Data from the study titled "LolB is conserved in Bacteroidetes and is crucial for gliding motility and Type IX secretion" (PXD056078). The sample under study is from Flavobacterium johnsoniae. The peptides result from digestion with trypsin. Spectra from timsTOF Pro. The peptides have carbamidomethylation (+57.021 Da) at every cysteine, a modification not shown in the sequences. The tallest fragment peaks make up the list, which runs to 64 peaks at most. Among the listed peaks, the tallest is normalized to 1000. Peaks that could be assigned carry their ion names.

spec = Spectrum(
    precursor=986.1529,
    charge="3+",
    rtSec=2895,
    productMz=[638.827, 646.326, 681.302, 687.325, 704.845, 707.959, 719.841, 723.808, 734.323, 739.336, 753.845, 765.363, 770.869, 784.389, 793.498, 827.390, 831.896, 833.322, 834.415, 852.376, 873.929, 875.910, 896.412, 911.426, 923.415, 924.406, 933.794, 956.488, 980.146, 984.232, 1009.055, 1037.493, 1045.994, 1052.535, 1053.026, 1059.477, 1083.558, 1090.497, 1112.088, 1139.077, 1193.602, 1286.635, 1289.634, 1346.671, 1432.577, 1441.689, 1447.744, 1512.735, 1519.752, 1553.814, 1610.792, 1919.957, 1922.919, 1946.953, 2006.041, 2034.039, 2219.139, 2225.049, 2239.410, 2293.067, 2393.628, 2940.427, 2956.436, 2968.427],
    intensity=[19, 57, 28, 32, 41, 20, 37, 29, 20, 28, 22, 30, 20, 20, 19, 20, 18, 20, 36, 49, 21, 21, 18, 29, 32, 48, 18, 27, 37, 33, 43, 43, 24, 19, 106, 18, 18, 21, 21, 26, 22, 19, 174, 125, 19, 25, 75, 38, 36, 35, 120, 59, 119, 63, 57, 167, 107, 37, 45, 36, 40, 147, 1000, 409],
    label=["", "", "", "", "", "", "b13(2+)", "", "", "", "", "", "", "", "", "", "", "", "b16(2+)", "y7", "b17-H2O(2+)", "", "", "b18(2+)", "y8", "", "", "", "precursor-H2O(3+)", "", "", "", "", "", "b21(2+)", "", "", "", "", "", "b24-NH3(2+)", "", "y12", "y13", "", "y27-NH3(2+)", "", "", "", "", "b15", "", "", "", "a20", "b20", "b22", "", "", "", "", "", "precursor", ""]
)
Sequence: GNGASMYIRPFMIATGPGVIANPSDEYK (prob. 90%)
Chemical formula: C131H202N34O40S2 | Theoretical neutral mass: 2955.4259 Da | Precursor mass error: +3.7 ppm | Share of listed intensity explained: 52% | Cleavages seen: 7 of 27 | Observed mass: 2955.437 Da | Order not fixed by the main ion series: G1-I13, A14-T15, P17-G18, V19-I20, P23-K28